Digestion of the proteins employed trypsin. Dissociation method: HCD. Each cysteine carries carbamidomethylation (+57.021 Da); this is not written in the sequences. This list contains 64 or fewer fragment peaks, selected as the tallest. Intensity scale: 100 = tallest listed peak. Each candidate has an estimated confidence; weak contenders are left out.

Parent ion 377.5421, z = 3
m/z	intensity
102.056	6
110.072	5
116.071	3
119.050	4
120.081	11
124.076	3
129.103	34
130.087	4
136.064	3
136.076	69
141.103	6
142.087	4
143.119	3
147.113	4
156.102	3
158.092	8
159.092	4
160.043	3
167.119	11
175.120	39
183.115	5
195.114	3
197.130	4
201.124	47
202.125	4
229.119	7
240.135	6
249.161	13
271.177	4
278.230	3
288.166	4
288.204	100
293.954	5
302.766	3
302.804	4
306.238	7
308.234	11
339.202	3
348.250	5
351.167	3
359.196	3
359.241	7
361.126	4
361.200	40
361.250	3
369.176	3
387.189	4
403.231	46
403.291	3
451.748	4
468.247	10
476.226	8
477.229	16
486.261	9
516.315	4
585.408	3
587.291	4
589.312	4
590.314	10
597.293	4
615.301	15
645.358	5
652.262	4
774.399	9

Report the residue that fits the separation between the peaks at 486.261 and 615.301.
The spacing comes out at 129.040. That corresponds to glutamate (E), residue mass 129.043.

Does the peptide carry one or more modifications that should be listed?
None to report.

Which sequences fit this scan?
DLKEEIDIR
How sure: 99%

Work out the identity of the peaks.
288.204: y2, 201.124: a2, 403.231: y3, 175.120: y1, 615.301: b5, 468.247: b4-H2O, 774.399: y6, 486.261: b4, 158.092: y1-NH3, 229.119: b2, 102.056: imm. E, 645.358: y5, 271.177: y2-NH3, 516.315: y4, 202.125: a2 isotope, 387.189: internal KEE, 451.748: y7^2, 597.293: b5-H2O, 339.202: b3-H2O, 369.176: internal KEE-H2O